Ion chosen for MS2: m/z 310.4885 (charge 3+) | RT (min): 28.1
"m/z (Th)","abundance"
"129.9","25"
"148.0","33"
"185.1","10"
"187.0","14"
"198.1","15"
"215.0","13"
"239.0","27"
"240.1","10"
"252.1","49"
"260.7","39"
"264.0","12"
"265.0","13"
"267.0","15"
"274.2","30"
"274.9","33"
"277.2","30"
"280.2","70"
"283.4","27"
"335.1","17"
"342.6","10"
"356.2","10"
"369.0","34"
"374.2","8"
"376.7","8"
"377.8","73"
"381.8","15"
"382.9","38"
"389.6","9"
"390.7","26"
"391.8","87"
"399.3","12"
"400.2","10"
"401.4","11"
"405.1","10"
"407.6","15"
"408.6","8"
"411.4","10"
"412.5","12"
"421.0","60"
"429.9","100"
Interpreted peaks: 429.9 -> y7(2+), 391.8 -> b7(2+), 369.0 -> b3, 148.0 -> y1, 335.1 -> b6(2+)
Top hit: AC(+57.02)HAKTLE (95%)
PTMs: carbamidomethylation on C2
Molecular formula: C38H64N12O13S
Monoisotopic mass: 928.4437 Da
Mass error: +0.0 ppm
Share of listed intensity explained: 26%
Bond coverage: 4 of 7
Source protein: Fatty acid synthase subunit beta (fas1, Q9UUG0)
Position in protein: 1966-1973
Species: Schizosaccharomyces pombe
Neutral mass: 928.444 Da

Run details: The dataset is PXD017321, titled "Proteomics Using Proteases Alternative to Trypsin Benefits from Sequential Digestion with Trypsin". In terms of species, the sample is from Schizosaccharomyces pombe OY26. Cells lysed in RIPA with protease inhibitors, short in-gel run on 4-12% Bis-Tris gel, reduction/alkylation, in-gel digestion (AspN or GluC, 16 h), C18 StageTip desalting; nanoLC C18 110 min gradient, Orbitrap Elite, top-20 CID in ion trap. Recorded for this sample: strain: oy26; material: whole cell lysate; extract: in-gel digest with GluC. Enzymatic digestion was performed using Glu-C. Acquisition details: instrument LTQ Orbitrap Elite, fragmentation CID. Low-resolution MS/MS; allow 0.5 m/z on fragment masses.